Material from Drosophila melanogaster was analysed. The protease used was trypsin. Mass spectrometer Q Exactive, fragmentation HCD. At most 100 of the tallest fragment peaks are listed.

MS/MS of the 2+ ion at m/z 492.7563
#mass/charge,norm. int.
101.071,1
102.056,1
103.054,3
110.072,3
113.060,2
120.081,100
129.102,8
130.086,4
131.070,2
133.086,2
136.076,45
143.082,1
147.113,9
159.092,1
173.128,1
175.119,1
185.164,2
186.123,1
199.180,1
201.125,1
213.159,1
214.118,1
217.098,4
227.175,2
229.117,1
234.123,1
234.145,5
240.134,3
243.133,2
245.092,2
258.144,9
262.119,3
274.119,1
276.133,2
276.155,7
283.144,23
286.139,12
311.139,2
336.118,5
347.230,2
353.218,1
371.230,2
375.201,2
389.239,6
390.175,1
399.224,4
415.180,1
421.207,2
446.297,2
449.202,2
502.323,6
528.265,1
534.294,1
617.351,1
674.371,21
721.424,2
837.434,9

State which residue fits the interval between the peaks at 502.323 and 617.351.
The residue mass of aspartate (D) is 115.027, which matches the gap of 115.028.

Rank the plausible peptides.
FYGDLLEK (99%)

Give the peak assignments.
ion	m/z
imm E	102.056
imm F	120.081
y1-H2O	129.102
y1-NH3	130.086
imm Y	136.076
y1	147.113
int LL-CO	199.180
int DL-CO	201.125
int LL	227.175
int DL	229.117
int LE	243.133
y2-H2O	258.144
y2	276.155
a2	283.144
int GDL	286.139
b2	311.139
int YGD	336.118
y3-H2O	371.230
y3	389.239
int GDLL	399.224
int YGDL	449.202
y4	502.323
y5	617.351
y6	674.371
y7	837.434

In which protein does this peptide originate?
Probable ATP-dependent RNA helicase DDX23 (Dmel\CG10333, Q9VJ74), residues 322 to 329; the same sequence is also encoded elsewhere (other genes: 1).

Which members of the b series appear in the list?
b2.